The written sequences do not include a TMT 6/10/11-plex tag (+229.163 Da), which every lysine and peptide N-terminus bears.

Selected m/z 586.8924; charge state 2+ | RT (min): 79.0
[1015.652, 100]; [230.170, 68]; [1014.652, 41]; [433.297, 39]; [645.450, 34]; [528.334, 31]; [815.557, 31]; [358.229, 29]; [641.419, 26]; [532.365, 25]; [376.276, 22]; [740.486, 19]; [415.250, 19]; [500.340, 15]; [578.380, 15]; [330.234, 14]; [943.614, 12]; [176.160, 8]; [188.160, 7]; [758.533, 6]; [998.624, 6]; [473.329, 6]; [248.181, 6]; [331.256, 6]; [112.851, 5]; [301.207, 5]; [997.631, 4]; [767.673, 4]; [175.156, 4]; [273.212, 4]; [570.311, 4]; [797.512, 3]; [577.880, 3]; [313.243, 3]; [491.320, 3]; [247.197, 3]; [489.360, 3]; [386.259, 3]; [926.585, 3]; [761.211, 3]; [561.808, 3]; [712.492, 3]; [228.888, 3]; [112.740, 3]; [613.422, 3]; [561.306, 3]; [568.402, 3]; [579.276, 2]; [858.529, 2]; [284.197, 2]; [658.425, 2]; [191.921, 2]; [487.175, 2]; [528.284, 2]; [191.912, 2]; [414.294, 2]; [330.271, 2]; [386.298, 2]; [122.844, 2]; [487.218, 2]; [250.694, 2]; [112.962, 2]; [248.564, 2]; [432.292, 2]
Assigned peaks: 376.276: y1 +K | 433.297: y2 +G | 532.365: y3 +V | 645.450: y4 +L | 758.533: y5 +I | 815.557: y6 +G | 358.229: b1 +Q | 415.250: b2 +G | 528.334: b3 +I | 641.419: b4 +L | 740.486: b5 +V | 797.512: b6 +G | 330.234: a1 | 500.340: a3 | 613.422: a4 | 712.492: a5 | 578.380: precursor-NH3^2 | 284.197: int GIL | 230.170: intact tag
Proposed peptides:
#1 QGILVGK - firm
Modified residues: only the fixed ones
Monoisotopic mass: 1171.7694 Da
Matched intensity: 58%
Backbone bonds with an ion: 6 of 6
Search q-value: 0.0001
Observed mass: 1171.770 Da
Residues whose order the peaks leave open: none

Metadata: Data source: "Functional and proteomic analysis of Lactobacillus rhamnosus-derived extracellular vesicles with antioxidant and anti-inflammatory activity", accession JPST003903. Sample from Lacticaseibacillus rhamnosus. Recorded for this sample: strain: BS-Pro-8 (KCTC 15876BP); material: bacterial vesicles (extracellular vesicles and cell-derived vesicles, pooled); method: TMT 6-plex, nano-LC C18, Orbitrap Exploris 480; tmt channels: extracellular vesicles and cell-derived vesicles. Protease used: trypsin. The experiment used HCD for fragmentation.